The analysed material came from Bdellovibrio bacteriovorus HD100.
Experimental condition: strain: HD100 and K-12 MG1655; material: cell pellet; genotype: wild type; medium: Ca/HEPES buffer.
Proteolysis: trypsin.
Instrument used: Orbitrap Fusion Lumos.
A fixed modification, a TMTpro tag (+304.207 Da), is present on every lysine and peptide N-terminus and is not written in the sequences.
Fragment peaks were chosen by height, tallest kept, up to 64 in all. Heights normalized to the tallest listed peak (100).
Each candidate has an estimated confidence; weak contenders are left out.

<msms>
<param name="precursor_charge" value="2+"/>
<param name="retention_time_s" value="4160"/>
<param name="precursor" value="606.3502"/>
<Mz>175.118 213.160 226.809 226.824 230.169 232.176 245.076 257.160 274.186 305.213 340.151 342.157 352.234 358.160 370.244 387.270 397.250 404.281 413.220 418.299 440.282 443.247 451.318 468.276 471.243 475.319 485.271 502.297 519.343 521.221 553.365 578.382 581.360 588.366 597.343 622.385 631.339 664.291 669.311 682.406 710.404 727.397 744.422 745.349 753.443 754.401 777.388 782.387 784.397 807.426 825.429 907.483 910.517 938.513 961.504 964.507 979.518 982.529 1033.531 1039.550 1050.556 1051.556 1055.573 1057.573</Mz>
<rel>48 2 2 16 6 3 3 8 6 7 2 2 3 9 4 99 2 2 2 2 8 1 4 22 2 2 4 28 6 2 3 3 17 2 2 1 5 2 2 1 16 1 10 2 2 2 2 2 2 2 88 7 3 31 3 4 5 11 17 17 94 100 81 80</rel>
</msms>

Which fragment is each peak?
| m/z | ion |
|---|---|
| 175.118 | y1 |
| 274.186 | y2 |
| 387.270 | y3 |
| 502.297 | y4 |
| 631.339 | y5 |
| 744.422 | y6 |
| 468.276 | b1 |
| 581.360 | b2 |
| 710.404 | b3 |
| 825.429 | b4 |
| 938.513 | b5 |
| 257.160 | y2-NH3 |
| 370.244 | y3-NH3 |
| 485.271 | y4-NH3 |
| 727.397 | y6-NH3 |
| 807.426 | b4-H2O |
| 440.282 | a1 |
| 553.365 | a2 |
| 682.406 | a3 |
| 910.517 | a5 |
| 597.343 | parent-H2O(2+) |
| 213.160 | int. LV |
| 245.076 | int. ED |
| 340.151 | int. IED-H2O |
| 358.160 | int. IED |
| 471.243 | int. IEDL |
| 305.213 | tag ion |

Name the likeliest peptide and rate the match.
1. YIEDLVR - 0.99

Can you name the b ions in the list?
b1, b2, b3, b4 and b5.